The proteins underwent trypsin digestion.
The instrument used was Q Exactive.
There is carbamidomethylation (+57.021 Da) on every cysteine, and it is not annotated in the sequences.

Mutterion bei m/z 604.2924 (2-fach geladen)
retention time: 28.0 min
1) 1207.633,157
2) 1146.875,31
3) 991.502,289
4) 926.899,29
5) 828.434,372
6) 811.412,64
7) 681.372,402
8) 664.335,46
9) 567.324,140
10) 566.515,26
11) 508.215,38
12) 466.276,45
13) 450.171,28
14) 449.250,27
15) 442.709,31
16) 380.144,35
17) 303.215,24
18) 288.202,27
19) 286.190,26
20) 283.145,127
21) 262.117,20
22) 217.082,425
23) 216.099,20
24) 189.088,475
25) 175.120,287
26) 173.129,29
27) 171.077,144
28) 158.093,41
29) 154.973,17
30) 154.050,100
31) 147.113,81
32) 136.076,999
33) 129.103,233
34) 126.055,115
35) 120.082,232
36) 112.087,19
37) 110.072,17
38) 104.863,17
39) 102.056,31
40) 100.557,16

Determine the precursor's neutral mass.
Neutral mass: 1206.570 Da; formula: (m/z − 1.00728) × 2.

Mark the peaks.
175.120 → y1
303.215 → y2
466.276 → y3
567.324 → y4
681.372 → y5
828.434 → y6
991.502 → y7
217.082 → b2
380.144 → b3
158.093 → y1-NH3
286.190 → y2-NH3
449.250 → y3-NH3
664.335 → y5-NH3
811.412 → y6-NH3
189.088 → a2
216.099 → NT internal
262.117 → FN internal
102.056 → immonium E
112.087 → immonium R-NH3
120.082 → immonium F
136.076 → immonium Y

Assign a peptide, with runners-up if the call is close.
SEYFNTYKR
Probability: 99%

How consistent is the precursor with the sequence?
Calculated m/z: 604.2907; error: +2.7 ppm.

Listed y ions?
y1, y2, y3, y4, y5, y6 and y7.

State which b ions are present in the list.
b2 and b3.

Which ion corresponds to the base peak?
Peak at m/z 136.076, assigned immonium Y: the immonium ion of tyrosine.